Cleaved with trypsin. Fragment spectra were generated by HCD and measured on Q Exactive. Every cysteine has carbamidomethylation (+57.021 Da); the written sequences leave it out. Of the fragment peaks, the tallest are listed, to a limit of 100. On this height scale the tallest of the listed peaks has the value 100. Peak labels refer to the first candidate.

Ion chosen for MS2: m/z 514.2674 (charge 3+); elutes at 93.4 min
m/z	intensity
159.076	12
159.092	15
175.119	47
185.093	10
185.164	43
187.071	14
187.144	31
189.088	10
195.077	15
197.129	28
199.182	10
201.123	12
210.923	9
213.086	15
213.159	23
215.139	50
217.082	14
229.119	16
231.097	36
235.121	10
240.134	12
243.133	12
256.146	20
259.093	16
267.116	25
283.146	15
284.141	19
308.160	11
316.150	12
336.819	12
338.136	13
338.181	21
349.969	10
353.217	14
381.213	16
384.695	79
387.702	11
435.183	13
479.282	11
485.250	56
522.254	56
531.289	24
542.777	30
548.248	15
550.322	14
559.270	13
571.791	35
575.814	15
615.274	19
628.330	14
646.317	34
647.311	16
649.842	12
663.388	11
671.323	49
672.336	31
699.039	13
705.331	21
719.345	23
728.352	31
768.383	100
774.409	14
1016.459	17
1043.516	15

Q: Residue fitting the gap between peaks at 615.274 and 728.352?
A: The gap equals 113.078 and corresponds to leucine or isoleucine (L/I), which has a residue mass of 113.084.

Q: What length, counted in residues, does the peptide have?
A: Length: 14 residues.

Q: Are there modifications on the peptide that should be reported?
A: Yes, record deamidation on N12.

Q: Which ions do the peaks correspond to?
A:
* 522.25 = y9^2
* 571.79 = y10^2
* 728.35 = y6
* 615.27 = y5
* 381.21 = b4-18
* 1043.52 = y9
* 628.33 = y11^2
* 187.07 = b2
* 159.08 = a2
* 649.84 = b12^2

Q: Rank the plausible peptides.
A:
  EGVLVSEVLKEN(deam)HS (confidence 95%)

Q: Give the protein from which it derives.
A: Exopolyphosphatase (ppx, O67040), residues 299 to 312.

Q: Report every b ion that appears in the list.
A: b2 and b12.